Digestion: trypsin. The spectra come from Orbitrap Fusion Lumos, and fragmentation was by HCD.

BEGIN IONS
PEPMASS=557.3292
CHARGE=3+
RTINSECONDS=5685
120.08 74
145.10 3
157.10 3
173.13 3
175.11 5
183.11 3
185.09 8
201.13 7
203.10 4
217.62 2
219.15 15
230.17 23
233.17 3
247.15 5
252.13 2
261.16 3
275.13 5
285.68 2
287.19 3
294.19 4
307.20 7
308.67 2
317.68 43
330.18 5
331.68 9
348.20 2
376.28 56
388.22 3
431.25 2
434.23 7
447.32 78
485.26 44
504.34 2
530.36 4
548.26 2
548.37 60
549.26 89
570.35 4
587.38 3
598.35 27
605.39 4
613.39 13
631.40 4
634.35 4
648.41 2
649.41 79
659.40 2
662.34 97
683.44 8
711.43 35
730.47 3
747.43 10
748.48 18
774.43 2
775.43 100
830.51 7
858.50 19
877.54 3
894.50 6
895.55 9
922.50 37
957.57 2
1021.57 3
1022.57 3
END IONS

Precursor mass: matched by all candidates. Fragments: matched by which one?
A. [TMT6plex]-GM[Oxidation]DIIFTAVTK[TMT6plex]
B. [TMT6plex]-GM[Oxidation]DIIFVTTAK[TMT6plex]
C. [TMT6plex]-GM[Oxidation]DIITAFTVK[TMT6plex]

Result: B, [TMT6plex]-GM[Oxidation]DIIFVTTAK[TMT6plex].

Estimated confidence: near certain, 99%
Labelled peaks:
120.08,imm. F
173.13,internal VT-CO
175.11,internal TT-CO
183.11,internal VT-H2O
185.09,internal TT-H2O
201.13,internal VT
203.10,internal TT
219.15,internal FV-CO
230.17,intact tag
233.17,internal IF-CO
247.15,internal FV
261.16,internal IF
287.19,b1
330.18,internal FVT-H2O
348.20,internal FVT
376.28,y1
434.23,b2
447.32,y2
485.26,b3-CH4SO
530.36,y3-H2O
548.37,y3
549.26,b3
598.35,b4-CH4SO
631.40,y4-H2O
634.35,a4
649.41,y4
662.34,b4
711.43,b5-CH4SO
730.47,y5-H2O
747.43,a5
748.48,y5
775.43,b5
858.50,b6-CH4SO
877.54,y6-H2O
894.50,a6
895.55,y6
922.50,b6
957.57,b7-CH4SO
1021.57,b7
1022.57,b7 isotope